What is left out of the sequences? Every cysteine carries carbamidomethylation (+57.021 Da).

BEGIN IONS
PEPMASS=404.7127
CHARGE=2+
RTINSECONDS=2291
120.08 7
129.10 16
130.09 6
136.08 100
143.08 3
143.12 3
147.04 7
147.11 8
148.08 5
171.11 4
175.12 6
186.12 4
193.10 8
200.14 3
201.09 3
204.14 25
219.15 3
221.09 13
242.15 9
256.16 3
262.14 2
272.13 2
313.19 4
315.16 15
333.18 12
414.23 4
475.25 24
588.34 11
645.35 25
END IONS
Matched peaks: 147.11 = y1 +K, 204.14 = y2 +G, 333.18 = y3 +E, 475.25 = y5 +AA, 588.34 = y6 +L, 645.35 = y7 +G, 221.09 = b2 +YG, 129.10 = y1-H2O, 130.09 = y1-NH3, 186.12 = y2-H2O, 315.16 = y3-H2O, 193.10 = a2, 143.08 = AA internal, 143.12 = GL-CO internal, 171.11 = GL internal, 201.09 = AE internal, 242.15 = GLA internal, 256.16 = LAA internal, 272.13 = AAE internal, 313.19 = GLAA internal, 136.08 = imm Y
Candidates:
#1 YGLAAEGK: almost certain
Modifications: none
Chemical formula: C36H57N9O12
Calculated mass: 807.4127 Da
Intensity explained: 89%
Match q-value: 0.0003
Protein: Myosin-binding protein C, cardiac-type (Mybpc3, P56741)
Protein's organism: Rattus norvegicus
Measured neutral mass: 807.411 Da

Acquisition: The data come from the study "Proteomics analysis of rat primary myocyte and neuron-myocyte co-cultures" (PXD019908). The biological material was derived from Rattus norvegicus. The study asks how sympathetic neurons affect cardiomyocyte network dynamics and conduction, using neonatal rat cardiomyocyte monocultures and sympathetic stellate neuron–cardiomyocyte co-cultures. Label-free proteomics compared co-cultures with myocyte monocultures. Only the co-culture runs are in this set. Sample details: material: neonatal cardiomyocyte and sympathetic neuron co-culture cells; treatment: co-culture with sympathetic stellate neurons. Protease: trypsin. The measurements were made on Q Exactive.